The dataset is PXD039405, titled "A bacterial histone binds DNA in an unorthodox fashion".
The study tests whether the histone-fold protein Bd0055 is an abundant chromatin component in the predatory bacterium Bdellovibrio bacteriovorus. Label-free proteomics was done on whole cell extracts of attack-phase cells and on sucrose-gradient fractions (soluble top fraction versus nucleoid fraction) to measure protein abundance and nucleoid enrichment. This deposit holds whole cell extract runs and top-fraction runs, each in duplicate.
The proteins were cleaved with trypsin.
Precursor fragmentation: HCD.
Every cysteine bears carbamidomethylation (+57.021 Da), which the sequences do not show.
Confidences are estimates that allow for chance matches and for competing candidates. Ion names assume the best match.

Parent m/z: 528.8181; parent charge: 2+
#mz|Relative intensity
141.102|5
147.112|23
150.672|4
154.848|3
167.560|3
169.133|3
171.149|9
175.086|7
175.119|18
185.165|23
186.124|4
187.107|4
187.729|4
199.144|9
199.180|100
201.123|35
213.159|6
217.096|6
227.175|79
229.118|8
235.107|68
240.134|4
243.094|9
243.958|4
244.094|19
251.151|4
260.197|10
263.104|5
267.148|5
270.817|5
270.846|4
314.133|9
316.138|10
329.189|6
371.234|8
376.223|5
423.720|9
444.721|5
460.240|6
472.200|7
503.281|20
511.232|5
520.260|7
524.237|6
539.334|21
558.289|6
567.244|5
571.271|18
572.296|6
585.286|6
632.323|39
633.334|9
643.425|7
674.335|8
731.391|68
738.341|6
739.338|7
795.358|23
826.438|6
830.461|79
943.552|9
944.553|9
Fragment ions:
147.112 y1
260.197 y2
503.281 y4
632.323 y5
731.391 y6
830.461 y7
943.552 y8
227.175 b2
199.180 a2
171.149 internal-VV-CO
185.165 internal-LV-CO
199.144 internal-VV
201.123 internal-VE-CO
213.159 internal-LV
229.118 internal-VE
244.094 internal-DQ
472.200 internal-VEDQ
944.553 y8 13C
Hits:
* ILVVEDQIK, almost certain
Modifications: none | Elemental formula: C48H85N11O15 | Calculated monoisotopic mass: 1055.6227 Da | Error: -1.0 ppm | Backbone bonds with an ion: 7 of 8 | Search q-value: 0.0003 | From protein: DNA-binding response regulator (B9G79_06415, A0A1Z3N709) | Residues: 3-11 | Species: Bdellovibrio bacteriovorus | Precursor neutral mass: 1055.622 Da